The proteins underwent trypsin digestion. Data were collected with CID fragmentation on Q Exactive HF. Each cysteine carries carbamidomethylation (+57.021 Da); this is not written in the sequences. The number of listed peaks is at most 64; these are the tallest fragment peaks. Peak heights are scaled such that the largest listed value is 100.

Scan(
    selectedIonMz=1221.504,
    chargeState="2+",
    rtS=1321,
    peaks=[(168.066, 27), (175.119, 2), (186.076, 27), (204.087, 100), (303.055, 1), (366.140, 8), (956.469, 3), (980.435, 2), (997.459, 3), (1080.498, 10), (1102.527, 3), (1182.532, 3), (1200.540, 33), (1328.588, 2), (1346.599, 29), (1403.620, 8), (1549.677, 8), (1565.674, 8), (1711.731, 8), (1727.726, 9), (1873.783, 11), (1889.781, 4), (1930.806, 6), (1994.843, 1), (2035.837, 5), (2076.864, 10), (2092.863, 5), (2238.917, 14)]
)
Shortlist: unknown
Neutral mass: 2440.993 Da